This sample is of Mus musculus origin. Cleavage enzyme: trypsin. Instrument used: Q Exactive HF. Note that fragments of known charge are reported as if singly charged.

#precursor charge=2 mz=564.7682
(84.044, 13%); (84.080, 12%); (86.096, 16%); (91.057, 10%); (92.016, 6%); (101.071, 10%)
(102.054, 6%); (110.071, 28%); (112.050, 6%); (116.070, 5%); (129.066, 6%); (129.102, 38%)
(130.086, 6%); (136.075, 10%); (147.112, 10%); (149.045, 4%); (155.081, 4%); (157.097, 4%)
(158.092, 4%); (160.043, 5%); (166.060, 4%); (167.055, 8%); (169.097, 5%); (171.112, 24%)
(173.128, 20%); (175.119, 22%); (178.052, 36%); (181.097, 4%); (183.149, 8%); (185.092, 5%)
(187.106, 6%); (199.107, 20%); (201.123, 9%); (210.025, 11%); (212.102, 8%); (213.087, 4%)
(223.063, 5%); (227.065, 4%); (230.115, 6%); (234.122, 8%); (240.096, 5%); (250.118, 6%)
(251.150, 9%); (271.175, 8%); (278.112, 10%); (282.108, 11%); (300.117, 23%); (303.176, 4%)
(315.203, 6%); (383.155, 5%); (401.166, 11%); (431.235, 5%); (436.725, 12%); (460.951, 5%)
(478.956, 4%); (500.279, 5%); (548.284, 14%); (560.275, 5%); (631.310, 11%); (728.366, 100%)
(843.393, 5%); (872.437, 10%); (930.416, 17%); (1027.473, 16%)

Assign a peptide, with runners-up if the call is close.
{"TPSDPAEQGAR": "99%"}

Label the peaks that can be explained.
728.366 → y7
171.112 → a2
300.117 → internal PSD
175.119 → y1
199.107 → b2
930.416 → y9
1027.473 → y10
84.044 → imm E-18
631.310 → y6
401.166 → b4
282.108 → internal PSD-18
101.071 → imm Q
102.054 → imm E
843.393 → y8
383.155 → b4-18
431.235 → y4
560.275 → y5
158.092 → y1-17
181.097 → b2-18
303.176 → y3

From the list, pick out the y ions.
y1, y3, y4, y5, y6, y7, y8, y9 and y10.

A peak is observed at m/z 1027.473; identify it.
m/z 1027.473 corresponds to y10, i.e. the last 10 residues (PSDPAEQGAR), charge 1+.

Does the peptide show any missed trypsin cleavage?
None present.

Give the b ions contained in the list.
b2 and b4.